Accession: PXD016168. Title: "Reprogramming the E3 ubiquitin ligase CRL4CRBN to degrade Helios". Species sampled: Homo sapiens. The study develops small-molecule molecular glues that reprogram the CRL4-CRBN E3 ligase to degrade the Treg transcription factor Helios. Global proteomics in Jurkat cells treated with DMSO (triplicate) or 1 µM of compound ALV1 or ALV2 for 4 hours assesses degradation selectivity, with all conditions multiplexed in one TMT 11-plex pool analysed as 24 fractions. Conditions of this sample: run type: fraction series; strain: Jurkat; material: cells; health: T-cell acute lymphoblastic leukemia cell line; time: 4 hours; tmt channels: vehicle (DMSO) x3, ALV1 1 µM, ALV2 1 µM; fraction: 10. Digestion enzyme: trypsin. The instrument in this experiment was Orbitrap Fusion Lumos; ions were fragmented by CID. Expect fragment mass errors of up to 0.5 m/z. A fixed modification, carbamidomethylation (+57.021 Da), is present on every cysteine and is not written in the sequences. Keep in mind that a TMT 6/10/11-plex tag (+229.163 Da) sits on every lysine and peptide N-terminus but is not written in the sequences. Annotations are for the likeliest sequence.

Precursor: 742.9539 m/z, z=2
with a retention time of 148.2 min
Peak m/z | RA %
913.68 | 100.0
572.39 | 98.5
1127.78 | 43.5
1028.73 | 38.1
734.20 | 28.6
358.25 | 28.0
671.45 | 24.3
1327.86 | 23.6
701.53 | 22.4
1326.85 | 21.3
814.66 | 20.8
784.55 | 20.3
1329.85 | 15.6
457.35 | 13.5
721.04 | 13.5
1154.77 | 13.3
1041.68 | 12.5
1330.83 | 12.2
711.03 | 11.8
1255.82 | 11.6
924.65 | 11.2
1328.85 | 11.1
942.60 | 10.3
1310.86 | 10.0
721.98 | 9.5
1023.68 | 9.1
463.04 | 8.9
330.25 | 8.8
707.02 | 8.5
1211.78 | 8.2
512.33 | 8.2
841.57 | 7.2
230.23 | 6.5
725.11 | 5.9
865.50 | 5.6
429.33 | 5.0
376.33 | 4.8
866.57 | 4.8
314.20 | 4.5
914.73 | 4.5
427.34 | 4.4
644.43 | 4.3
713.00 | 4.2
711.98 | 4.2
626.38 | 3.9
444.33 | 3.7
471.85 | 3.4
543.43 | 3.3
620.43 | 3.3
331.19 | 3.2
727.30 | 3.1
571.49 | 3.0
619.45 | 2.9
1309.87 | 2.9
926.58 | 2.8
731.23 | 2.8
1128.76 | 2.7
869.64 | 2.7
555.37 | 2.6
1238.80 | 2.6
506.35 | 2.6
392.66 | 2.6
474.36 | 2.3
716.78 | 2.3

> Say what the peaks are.
314.20 = y(3)-NH3; 330.25 = a(1); 358.25 = b(1); 427.34 = y(4)-NH3; 429.33 = a(2); 444.33 = y(4); 457.35 = b(2); 543.43 = y(5); 555.37 = b(3)-NH3; 572.39 = b(3); 626.38 = y(6)-H2O; 644.43 = y(6); 671.45 = b(4); 701.53 = y(7); 734.20 = p-H2O^2; 784.55 = b(5); 814.66 = y(8); 841.57 = b(6); 913.68 = y(9); 914.73 = y(9) isotope; 924.65 = b(7)-H2O; 942.60 = b(7); 1023.68 = b(8)-H2O; 1028.73 = y(10); 1041.68 = b(8); 1127.78 = y(11); 1128.76 = y(11) isotope; 1154.77 = b(9); 1211.78 = b(10); 1310.86 = b(11)

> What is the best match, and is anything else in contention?
1. QVDVLGTVIGVR (prob. 0.99)

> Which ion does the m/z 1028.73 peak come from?
The ion y(10) accounts for m/z 1028.73: the last 10 residues (DVLGTVIGVR), charge 1+.

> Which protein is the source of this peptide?
CST complex subunit STN1 (STN1, Q9H668), residues 56 to 67.

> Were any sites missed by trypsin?
Count: 0.

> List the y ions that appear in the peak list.
y4, y5, y6, y7, y8, y9, y10 and y11.